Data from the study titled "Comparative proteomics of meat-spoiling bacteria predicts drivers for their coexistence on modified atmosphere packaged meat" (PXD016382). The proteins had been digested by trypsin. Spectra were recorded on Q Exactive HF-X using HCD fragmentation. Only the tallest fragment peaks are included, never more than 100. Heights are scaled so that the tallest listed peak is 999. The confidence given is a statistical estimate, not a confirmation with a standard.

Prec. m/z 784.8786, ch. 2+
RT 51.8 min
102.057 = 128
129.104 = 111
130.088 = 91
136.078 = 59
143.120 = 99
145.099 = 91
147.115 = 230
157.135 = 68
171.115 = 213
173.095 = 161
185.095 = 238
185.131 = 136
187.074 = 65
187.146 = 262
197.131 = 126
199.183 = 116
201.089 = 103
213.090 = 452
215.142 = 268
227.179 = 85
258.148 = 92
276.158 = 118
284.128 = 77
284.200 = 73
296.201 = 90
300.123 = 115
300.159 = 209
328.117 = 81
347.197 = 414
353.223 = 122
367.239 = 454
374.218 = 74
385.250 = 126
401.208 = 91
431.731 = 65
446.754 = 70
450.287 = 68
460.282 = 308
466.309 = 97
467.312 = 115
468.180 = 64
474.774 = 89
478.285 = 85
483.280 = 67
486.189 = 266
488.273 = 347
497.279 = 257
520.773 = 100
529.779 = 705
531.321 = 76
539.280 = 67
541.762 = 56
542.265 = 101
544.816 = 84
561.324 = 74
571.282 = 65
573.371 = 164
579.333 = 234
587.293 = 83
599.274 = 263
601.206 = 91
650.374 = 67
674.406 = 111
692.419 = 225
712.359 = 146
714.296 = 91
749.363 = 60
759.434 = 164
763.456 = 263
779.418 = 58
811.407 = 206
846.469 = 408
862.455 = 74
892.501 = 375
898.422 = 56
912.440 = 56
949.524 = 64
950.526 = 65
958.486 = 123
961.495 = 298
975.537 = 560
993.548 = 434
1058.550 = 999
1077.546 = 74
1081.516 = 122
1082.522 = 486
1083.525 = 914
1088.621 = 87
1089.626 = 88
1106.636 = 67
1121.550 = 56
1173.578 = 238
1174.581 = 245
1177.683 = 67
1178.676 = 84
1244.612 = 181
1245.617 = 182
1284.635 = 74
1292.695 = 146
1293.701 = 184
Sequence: TATSSYFPAYAFDK (probable, 90%)
Monoisotopic mass: 1567.7195 Da
Intensity explained: 6%
Bond coverage: 5 of 13
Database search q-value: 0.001
Protein: ASCH domain-containing protein (C122C_0574, A0A9Q3SYQ9)
Protein positions: 44-57
Measured neutral mass: 1567.743 Da
Explained peaks: 147.115 y1, 811.407 y7, 958.486 y8, 1121.550 y9, 173.095 b2, 129.104 y1-18, 130.088 y1-17, 145.099 a2, 136.078 imm. Y
Likely co-fragmented peptide: LLNHTLAETLADPDSGEIIAEK (3+, m/z 784.08): 227.179 b2, 276.158 y2, 347.197 y3, 460.282 y4, 478.285 b4, 573.371 y5, 579.333 b5, 692.419 b6, 759.434 y7, 763.456 b7, 846.469 y8, 892.501 b8, 961.495 y9, 993.548 b9, 1058.550 y10, 1106.636 b10, 1173.578 y11, 1177.683 b11, 1244.612 y12, 1292.695 b12